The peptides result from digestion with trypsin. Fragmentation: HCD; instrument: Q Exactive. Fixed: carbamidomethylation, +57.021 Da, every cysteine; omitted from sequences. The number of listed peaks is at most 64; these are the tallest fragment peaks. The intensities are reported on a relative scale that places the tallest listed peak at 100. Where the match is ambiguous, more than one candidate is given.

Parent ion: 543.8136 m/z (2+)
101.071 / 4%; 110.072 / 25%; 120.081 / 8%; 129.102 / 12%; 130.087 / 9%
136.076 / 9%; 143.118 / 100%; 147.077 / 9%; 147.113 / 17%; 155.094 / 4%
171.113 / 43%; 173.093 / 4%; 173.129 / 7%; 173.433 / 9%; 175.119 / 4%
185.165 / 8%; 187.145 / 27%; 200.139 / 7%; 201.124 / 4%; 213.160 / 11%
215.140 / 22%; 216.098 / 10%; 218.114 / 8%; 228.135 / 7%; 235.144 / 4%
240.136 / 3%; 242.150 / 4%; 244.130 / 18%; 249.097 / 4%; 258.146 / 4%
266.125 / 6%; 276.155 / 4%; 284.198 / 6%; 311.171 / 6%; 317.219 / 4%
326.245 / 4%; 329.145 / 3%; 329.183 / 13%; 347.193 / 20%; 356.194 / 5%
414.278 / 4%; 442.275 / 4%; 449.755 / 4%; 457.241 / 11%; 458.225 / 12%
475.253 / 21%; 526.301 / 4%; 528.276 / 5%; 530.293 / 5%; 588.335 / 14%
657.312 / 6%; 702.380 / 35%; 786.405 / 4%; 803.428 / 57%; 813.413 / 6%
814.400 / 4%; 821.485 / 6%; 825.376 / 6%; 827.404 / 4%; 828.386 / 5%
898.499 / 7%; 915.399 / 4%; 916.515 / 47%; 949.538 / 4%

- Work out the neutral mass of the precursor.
  Evaluating 2 × (m/z − 1.00728) gives 1085.613 Da.

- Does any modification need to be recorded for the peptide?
  No, nothing to report.

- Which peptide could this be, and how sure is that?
  AVLTNIQAEK [99%]

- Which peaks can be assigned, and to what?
  101.071 → immonium Q
129.102 → y1-H2O
130.087 → y1-NH3
143.118 → a2
147.113 → y1
171.113 → b2
185.165 → int VL-CO
187.145 → int LT-CO
200.139 → int NI-CO
213.160 → int VL
215.140 → int LT
216.098 → int TN
228.135 → int NI
242.150 → int IQ
258.146 → y2-H2O
276.155 → y2
284.198 → b3
329.145 → int QAE
329.183 → y3-H2O
347.193 → y3
356.194 → int NIQ
449.755 → y8-H2O++
457.241 → y4-H2O
458.225 → y4-NH3
475.253 → y4
588.335 → y5
702.380 → y6
786.405 → y7-NH3
803.428 → y7
898.499 → y8-H2O
916.515 → y8